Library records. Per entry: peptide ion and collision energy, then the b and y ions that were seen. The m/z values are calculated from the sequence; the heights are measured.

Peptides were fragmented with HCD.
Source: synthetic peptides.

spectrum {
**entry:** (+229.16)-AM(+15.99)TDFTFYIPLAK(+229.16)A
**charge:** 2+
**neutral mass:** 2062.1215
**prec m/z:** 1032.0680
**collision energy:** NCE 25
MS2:
[301.207,100] [b1]
[447.313,140] [y2]
[448.243,70] [b2]
[518.350,120] [y3]
[664.317,330] [b4]
[728.487,999] [y5]
[811.386,80] [b5]
[841.571,170] [y6]
[912.433,80] [b6]
[987.544,619] [b13(2+)]
[1004.634,130] [y7]
[1059.502,110] [b7]
[1151.703,130] [y8]
[1222.565,150] [b8]
[1335.649,430] [b9]
[1399.819,210] [y10]
[1545.786,60] [b11]
}

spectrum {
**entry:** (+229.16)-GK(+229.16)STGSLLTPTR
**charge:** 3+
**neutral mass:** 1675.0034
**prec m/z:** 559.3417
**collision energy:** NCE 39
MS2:
[175.119,569] [y1]
[287.192,50] [b1]
[322.728,40] [b2(2+)]
[366.244,50] [b3(2+)]
[373.219,180] [y3]
[416.768,100] [b4(2+)]
[445.279,60] [b5(2+)]
[474.267,90] [y4]
[488.795,539] [b6(2+)]
[545.337,999] [b7(2+)]
[587.351,110] [y5]
[601.879,639] [b8(2+)]
[652.403,470] [b9(2+)]
[695.417,40] [y11(2+)]
[700.435,50] [y6]
[700.929,20] [b10(2+)]
[751.453,140] [b11(2+)]
[787.467,40] [y7]
[844.489,100] [y8]
[945.536,40] [y9]
[1032.568,50] [y10]
[1089.667,20] [b7]
[1202.751,20] [b8]
[1303.799,20] [b9]
}

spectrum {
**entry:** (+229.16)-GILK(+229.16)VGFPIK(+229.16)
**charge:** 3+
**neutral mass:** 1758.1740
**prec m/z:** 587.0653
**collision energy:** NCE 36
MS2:
[287.192,10] [b1]
[293.710,10] [y3(2+)]
[376.276,50] [y1]
[400.276,20] [b2]
[435.812,40] [b4(2+)]
[485.347,30] [b5(2+)]
[489.360,10] [y2]
[513.360,20] [b3]
[513.857,60] [b6(2+)]
[586.413,170] [y3]
[587.392,999] [b7(2+)]
[623.918,10] [y7(2+)]
[680.460,20] [y8(2+)]
[692.460,20] [b9(2+)]
[733.481,20] [y4]
[790.502,50] [y5]
[889.571,20] [y6]
[1173.776,10] [b7]
}

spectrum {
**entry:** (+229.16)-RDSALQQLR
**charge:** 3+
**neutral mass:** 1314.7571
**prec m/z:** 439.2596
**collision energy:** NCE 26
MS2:
[175.119,529] [y1]
[193.639,90] [b1(2+)]
[251.153,809] [b2(2+)]
[272.664,30] [y4(2+)]
[288.203,90] [y2]
[294.669,180] [b3(2+)]
[329.206,100] [y5(2+)]
[330.187,150] [b4(2+)]
[386.729,240] [b5(2+)]
[416.262,350] [y3]
[450.759,480] [b6(2+)]
[501.298,80] [b2]
[514.788,999] [b7(2+)]
[544.320,629] [y4]
[571.330,649] [b8(2+)]
[657.404,250] [y5]
[659.367,30] [b4]
[728.441,120] [y6]
[815.473,420] [y7]
[900.510,40] [b6]
[930.500,40] [y8]
[1028.569,30] [b7]
}

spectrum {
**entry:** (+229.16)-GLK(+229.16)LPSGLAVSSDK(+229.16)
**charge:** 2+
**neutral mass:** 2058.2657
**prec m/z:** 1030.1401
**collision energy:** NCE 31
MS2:
[376.276,999] [y1]
[400.276,160] [b2]
[491.303,90] [y2]
[578.335,130] [y3]
[648.426,70] [b9(2+)]
[665.367,280] [y4]
[697.960,80] [b10(2+)]
[757.534,400] [b3]
[764.435,100] [y5]
[830.506,110] [y12(2+)]
[835.472,130] [y6]
[842.506,110] [b13(2+)]
[870.618,699] [b4]
[887.048,90] [y13(2+)]
[1005.578,60] [y8]
[1054.703,60] [b6]
[1189.663,819] [y10]
[1224.808,90] [b8]
[1295.845,130] [b9]
[1302.747,170] [y11]
[1394.914,120] [b10]
[1481.946,50] [b11]
[1684.005,360] [b13]
}

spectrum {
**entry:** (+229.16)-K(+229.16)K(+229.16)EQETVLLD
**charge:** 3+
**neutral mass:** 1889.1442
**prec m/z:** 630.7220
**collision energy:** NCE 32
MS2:
[134.045,49] [y1]
[247.129,311] [y2]
[360.213,33] [y3]
[537.368,49] [b3(2+)]
[587.428,16] [b1]
[601.397,49] [b4(2+)]
[665.919,180] [b5(2+)]
[716.442,721] [b6(2+)]
[765.977,999] [b7(2+)]
[822.519,671] [b8(2+)]
}

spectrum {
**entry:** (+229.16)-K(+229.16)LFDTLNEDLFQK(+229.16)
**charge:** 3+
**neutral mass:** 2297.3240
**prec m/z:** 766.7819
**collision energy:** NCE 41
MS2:
[294.218,100] [b1(2+)]
[350.760,100] [b2(2+)]
[376.276,390] [y1]
[424.294,80] [b3(2+)]
[481.807,999] [b4(2+)]
[504.334,290] [y2]
[532.331,290] [b5(2+)]
[587.428,90] [b1]
[588.873,90] [b6(2+)]
[645.895,130] [b7(2+)]
[651.403,220] [y3]
[700.512,30] [b2]
[710.416,50] [b8(2+)]
[764.487,100] [y4]
[767.930,220] [b9(2+)]
[824.472,10] [b10(2+)]
[847.581,10] [b3]
[879.514,50] [y5]
[962.608,80] [b4]
[1008.556,20] [y6]
[1063.655,30] [b5]
[1122.599,30] [y7]
[1176.739,10] [b6]
}

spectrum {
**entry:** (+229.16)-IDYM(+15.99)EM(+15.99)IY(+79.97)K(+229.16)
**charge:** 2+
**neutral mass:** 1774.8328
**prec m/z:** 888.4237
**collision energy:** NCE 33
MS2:
[343.254,410] [b1]
[376.276,300] [y1]
[458.281,999] [b2]
[619.305,250] [y2]
[621.345,220] [b3]
[732.389,140] [y3]
[768.380,90] [b4]
[879.425,779] [y4]
[897.423,150] [b5]
[1008.467,40] [y5]
[1044.458,40] [b6]
[1155.503,20] [y6]
[1318.566,60] [y7]
[1433.593,40] [y8]
}

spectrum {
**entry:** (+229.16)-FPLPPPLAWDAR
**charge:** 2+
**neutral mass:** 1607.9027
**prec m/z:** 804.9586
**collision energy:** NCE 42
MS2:
[175.119,220] [y1]
[246.156,999] [y2]
[361.183,50] [y3]
[377.239,809] [b1]
[414.722,20] [y7(2+)]
[463.248,70] [y8(2+)]
[474.291,230] [b2]
[511.775,20] [y9(2+)]
[547.262,30] [y4]
[587.375,360] [b3]
[618.299,40] [y5]
[684.428,10] [b4]
[731.383,30] [y6]
[828.436,90] [y7]
[925.489,100] [y8]
[1022.542,200] [y9]
[1135.626,20] [y10]
[1232.679,150] [y11]
}

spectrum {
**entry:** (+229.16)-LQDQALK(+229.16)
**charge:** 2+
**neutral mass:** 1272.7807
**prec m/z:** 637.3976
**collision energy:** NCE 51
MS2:
[343.254,749] [b1]
[376.276,649] [y1]
[471.313,360] [b2]
[489.360,270] [y2]
[560.397,130] [y3]
[586.340,999] [b3]
[688.456,70] [y4]
[714.398,290] [b4]
[785.435,110] [b5]
}

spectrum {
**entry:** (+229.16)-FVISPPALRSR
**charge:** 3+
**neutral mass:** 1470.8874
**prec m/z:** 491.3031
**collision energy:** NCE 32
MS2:
[175.119,162] [y1]
[262.151,54] [y2]
[350.217,81] [y6(2+)]
[377.239,216] [b1]
[398.743,554] [y7(2+)]
[418.252,13] [y3]
[442.259,216] [y8(2+)]
[476.307,648] [b2]
[498.801,189] [y9(2+)]
[531.336,54] [y4]
[548.335,270] [y10(2+)]
[589.391,594] [b3]
[602.373,135] [y5]
[605.879,95] [b9(2+)]
[649.395,175] [b10(2+)]
[676.423,999] [b4]
[699.426,472] [y6]
[796.479,203] [y7]
[883.511,108] [y8]
[941.566,27] [b7]
[996.595,54] [y9]
[1095.663,13] [y10]
}

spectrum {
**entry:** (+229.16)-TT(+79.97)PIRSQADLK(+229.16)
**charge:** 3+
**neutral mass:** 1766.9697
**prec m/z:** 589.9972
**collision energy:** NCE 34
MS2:
[331.218,30] [b1]
[376.276,90] [y1]
[439.739,60] [b5(2+)]
[489.360,190] [y2]
[512.232,100] [b2]
[523.811,70] [y7(2+)]
[547.284,20] [b7(2+)]
[580.353,10] [y8(2+)]
[604.387,50] [y3]
[628.880,999] [y9(2+)]
[640.316,70] [b9(2+)]
[675.424,60] [y4]
[722.369,20] [b4]
[803.482,20] [y5]
[890.514,50] [y6]
}

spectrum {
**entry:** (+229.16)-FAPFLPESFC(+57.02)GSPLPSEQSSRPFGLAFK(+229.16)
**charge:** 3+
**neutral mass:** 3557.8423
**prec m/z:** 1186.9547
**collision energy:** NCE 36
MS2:
[376.276,311] [y1]
[377.239,555] [b1]
[448.276,999] [b2]
[523.344,111] [y2]
[545.328,67] [b3]
[582.858,22] [y8(2+)]
[594.381,89] [y3]
[669.890,44] [y10(2+)]
[692.397,488] [b4]
[733.919,89] [y11(2+)]
[764.487,67] [y5]
[805.481,599] [b5]
[890.483,266] [y14(2+)]
[995.552,222] [y16(2+)]
[1008.608,222] [y7]
[1031.576,89] [b7]
[1039.068,44] [y17(2+)]
[1067.578,133] [y18(2+)]
[1118.608,89] [b8]
[1147.594,67] [y19(2+)]
[1264.644,111] [y21(2+)]
[1265.677,111] [b9]
[1377.692,311] [y23(2+)]
[1425.707,44] [b10]
[1556.294,111] [y26(2+)]
[1779.959,111] [y14]
}